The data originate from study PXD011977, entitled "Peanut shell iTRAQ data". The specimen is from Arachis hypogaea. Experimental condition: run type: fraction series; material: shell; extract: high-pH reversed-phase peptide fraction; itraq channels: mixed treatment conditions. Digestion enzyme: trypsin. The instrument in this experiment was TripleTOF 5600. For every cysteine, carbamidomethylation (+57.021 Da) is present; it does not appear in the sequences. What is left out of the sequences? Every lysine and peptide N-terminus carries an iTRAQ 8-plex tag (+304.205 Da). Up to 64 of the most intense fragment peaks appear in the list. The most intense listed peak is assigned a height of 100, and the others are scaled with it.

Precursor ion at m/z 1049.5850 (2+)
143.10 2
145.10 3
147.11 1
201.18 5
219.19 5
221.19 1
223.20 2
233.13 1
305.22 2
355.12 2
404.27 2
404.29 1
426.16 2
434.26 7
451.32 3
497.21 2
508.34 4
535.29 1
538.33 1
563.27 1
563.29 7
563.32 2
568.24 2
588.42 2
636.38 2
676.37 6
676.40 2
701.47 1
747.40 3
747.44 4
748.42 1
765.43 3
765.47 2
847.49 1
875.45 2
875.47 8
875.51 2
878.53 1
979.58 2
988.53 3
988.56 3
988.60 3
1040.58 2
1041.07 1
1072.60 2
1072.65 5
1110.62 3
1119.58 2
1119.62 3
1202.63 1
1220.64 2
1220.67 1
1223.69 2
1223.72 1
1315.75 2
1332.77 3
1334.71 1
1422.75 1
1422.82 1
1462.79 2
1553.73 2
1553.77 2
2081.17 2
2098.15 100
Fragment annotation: 451.32 (y1 +K); 508.34 (y2 +G); 765.43 (y4 +EQ); 878.53 (y5 +L); 979.58 (y6 +T); 1110.62 (y7 +M); 1223.69 (y8 +L); 434.26 (b1 +E); 563.29 (b2 +E); 676.37 (b3 +L); 875.47 (b5 +AQ); 988.56 (b6 +L); 1119.62 (b7 +M); 1220.64 (b8 +T); 1462.79 (b10 +LE); 747.44 (y4-H2O); 748.42 (y4-NH3); 1334.71 (y9-NH3); 1202.63 (b8-H2O); 535.29 (a2); 1040.58 (parent-H2O++); 1041.07 (parent-NH3++)
Best match: EELAQLMTLEQGK
Assignment confidence: secure
Not ruled out: -
PTMs: only the fixed ones
Chemical formula: C77[13C]14H156N22[15N]2O29S
Error: -2.2 ppm
Intensity explained: 27%
From protein: Succinate-semialdehyde dehydrogenase (Ahy_A07g035935, A0A445CEU3)
Residues the ladder does not order: A4-Q5